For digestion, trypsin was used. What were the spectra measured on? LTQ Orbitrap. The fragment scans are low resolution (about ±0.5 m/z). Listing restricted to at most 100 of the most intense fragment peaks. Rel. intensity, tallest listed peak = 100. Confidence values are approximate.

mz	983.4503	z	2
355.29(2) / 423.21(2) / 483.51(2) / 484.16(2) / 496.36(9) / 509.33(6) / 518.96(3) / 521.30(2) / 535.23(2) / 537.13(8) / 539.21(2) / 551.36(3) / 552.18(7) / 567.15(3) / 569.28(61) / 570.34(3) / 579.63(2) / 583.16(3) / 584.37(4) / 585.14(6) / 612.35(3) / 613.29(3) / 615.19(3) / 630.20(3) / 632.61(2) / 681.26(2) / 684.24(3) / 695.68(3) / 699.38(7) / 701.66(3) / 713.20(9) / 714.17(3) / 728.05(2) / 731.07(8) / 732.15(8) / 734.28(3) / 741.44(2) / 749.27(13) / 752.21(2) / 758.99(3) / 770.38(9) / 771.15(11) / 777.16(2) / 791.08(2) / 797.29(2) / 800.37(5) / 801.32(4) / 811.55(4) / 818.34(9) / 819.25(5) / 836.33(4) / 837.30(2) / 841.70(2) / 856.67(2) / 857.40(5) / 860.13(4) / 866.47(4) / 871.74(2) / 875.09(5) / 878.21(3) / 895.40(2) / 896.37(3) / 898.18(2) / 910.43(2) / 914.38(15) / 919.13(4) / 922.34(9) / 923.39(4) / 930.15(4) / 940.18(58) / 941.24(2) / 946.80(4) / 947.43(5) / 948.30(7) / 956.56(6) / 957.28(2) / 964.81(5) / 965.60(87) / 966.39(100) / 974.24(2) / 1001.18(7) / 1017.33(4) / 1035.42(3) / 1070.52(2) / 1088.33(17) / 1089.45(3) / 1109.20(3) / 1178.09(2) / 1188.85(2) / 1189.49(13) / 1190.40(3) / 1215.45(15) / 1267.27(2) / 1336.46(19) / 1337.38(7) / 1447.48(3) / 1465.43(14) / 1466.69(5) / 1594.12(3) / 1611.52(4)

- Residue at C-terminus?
  Lysine [K].

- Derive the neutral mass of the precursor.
  Subtract 1.00728 from the m/z and multiply the result by 2: 1964.886 Da.

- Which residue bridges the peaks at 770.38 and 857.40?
  Delta = 87.02; match: serine (S) (residue mass 87.03).

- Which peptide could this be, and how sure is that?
  SENGLEFTSSGSANTETTK(+6) (prob. 90%)

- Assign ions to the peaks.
  b9	965.60
y18(2+)	940.18
y13	1336.46
y11	1088.33
y9	914.38
y14 or b15-NH3	1465.43
a7	749.27
y12	1189.49
y7	770.38
y16(2+)	818.34
b9-NH3	948.30
y6	699.38
y13+i	1337.38
y5	585.14
y8	857.40
b9-H2O	947.43
b16	1611.52
y12+i	1190.40
y11+i	1089.45
y5-H2O	567.15
b10-NH3	1035.42
b6	630.20
y9-H2O	896.37
b8	878.21
y3	355.29
b7	777.16
y6-H2O	681.26
y11-H2O	1070.52